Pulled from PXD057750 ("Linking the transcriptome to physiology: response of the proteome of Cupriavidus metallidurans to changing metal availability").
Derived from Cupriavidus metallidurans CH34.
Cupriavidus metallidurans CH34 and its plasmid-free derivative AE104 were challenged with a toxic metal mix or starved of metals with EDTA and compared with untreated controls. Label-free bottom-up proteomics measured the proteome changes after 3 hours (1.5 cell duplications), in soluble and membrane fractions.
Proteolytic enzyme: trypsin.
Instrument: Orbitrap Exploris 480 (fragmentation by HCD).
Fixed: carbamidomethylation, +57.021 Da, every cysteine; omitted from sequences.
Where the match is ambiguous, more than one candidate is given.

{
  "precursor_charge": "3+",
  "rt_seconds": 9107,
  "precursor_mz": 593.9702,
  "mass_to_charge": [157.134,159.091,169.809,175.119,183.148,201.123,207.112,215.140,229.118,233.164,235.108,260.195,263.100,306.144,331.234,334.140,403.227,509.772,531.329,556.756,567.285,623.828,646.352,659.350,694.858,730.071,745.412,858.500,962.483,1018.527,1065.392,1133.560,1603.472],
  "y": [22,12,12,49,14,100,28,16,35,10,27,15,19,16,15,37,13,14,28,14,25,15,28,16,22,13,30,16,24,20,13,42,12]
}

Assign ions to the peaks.
175.119 -> y(1) | 201.123 -> a(2) | 207.112 -> internal-YA-CO | 229.118 -> b(2) | 235.108 -> internal-YA | 306.144 -> internal-YAA | 403.227 -> y(3) | 509.772 -> y(8)^2+ | 531.329 -> y(4) | 567.285 -> y(9)^2+ | 623.828 -> y(10)^2+ | 646.352 -> y(5) | 659.350 -> y(11)^2+ | 694.858 -> y(12)^2+ | 745.412 -> y(6) | 858.500 -> y(7) | 1018.527 -> y(8) | 1133.560 -> y(9)

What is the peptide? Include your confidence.
DLYAAIDCLVDKLDR
ID confidence: confident, 99%
Other contenders: none

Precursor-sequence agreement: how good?
Calculation gives m/z 593.9697, hence an error of +0.8 ppm.